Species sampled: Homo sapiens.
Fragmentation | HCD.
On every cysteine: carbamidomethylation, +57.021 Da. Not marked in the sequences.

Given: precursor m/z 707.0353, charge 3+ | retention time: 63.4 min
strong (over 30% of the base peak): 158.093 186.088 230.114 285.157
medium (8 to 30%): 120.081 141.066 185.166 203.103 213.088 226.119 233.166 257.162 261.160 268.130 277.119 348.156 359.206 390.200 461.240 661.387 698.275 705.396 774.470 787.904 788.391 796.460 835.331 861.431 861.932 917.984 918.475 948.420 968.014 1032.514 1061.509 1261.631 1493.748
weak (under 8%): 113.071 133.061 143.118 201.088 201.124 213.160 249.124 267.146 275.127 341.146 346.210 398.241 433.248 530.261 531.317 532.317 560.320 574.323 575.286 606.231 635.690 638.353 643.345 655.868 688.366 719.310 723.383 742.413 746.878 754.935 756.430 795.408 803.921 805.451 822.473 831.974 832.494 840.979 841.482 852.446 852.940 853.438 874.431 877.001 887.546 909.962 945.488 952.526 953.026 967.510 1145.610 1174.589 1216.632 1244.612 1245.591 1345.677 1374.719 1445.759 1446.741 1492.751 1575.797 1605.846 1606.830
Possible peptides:
- NAVLFEAISLIIHHDSEPN - 99%
PTMs: none
Bonds covered: 14 of 18
Protein: AP-2 complex subunit alpha-2 (AP2A2, O94973)
Location: 306-324
Order not shown by the fragments: N1-A2, H14-E17
Peaks accounted for: 230.11 -> y2, 285.16 -> b3, 186.09 -> b2, 158.09 -> a2, 1261.63 -> y11, 348.16 -> int(FEA), 461.24 -> int(LFEA), 861.93 -> y15++ M+1, 1061.51 -> y9, 268.13 -> b3-NH3, 948.42 -> y8, 698.28 -> y6, 835.33 -> y7, 277.12 -> int(FE), 861.43 -> y15++, 261.16 -> int(LF), 120.08 -> F immonium, 257.16 -> a3, 233.17 -> int(LF-CO), 787.90 -> y14++, 968.01 -> y17++ M+1, 185.17 -> int(VL-CO), 213.09 -> y2-NH3, 917.98 -> y16++, 267.15 -> b3-H2O, 1174.59 -> y10, 133.06 -> y1, 398.24 -> b4, 967.51 -> y17++, 1445.76 -> y13, 1244.61 -> y11-NH3, 249.12 -> int(FE-CO), 1374.72 -> y12, 213.16 -> int(VL), 201.09 -> int(EA), 201.12 -> int(IS), 723.38 -> y13++, 275.13 -> int(HH), 341.15 -> y3-H2O